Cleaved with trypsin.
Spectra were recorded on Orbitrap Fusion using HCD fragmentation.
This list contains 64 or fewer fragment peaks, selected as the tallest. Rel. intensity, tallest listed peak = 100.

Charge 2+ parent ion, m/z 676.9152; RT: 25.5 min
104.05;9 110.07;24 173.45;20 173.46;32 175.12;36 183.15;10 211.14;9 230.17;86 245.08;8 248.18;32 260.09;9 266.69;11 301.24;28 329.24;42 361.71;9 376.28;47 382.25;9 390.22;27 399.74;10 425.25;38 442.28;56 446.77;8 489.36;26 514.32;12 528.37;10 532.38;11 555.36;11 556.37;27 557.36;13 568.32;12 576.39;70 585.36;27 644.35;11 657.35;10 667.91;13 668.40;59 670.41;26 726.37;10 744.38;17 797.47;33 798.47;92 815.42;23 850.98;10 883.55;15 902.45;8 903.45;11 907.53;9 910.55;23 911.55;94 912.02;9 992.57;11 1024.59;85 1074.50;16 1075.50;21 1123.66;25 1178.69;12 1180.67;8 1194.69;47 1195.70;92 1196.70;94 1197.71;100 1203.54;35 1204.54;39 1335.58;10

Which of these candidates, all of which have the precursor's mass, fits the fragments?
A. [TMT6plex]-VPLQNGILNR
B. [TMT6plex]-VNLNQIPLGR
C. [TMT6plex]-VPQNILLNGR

It's B: [TMT6plex]-VNLNQIPLGR.

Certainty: firm
Assigned peaks:
y1: 175.12
y4: 442.28
y5: 555.36
y7: 797.47
y8: 910.55
y9: 1024.59
b1: 329.24
b3: 556.37
b4: 670.41
b5: 798.47
b6: 911.55
y4-NH3: 425.25
a1: 301.24
a3: 528.37
a6: 883.55
precursor-H2O^2: 667.91
precursor-NH3^2: 668.40
intact tag: 230.17